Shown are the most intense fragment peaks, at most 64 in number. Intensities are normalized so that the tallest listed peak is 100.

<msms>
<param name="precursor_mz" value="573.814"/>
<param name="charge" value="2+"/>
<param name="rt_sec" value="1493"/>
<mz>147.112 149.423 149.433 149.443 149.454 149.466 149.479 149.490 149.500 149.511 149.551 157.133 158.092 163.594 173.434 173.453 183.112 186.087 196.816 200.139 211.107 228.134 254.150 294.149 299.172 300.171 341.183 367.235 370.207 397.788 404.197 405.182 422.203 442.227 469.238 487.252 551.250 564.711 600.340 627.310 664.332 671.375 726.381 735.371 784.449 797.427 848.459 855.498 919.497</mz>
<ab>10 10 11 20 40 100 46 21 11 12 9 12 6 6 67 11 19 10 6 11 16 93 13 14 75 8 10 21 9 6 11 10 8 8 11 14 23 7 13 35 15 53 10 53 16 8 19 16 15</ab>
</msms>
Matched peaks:
y1 +K	147.112
y2 +M(ox)	294.149
y3 +Q	422.203
y4 +E	551.250
y5 +I	664.332
y6 +A	735.371
y7 +I	848.459
y8 +A	919.497
b2 +LN	228.134
b3 +A	299.172
y3-18	404.197
y3-17	405.182
y4-64	487.252
y5-64	600.340
y6-64	671.375
y8-64	855.498
b2-17	211.107
a2	200.139
internal NAIA	370.207
internal AIEQ	442.227
Best hit: LNAIAIEQM(ox)K - very strong
Formula: C49H87N13O16S | Calculated monoisotopic mass: 1145.6114 Da | Share of listed intensity explained: 46% | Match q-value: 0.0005 | Source protein: Conjugative transposon protein Tn1549-like, CTn2-Orf17 (CD630_04220, Q188L3) | Protein positions: 246-255 | Species: Clostridioides difficile | Residues whose order the peaks leave open: L1-N2

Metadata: This one is from Clostridioides difficile 630. Sample details: strain: 630; material: cell lysate; extract: RNA-bait pull-down eluate (streptavidin beads). Proteins were subjected to digestion with trypsin. Precursors were fragmented using HCD; instrument: Orbitrap Fusion.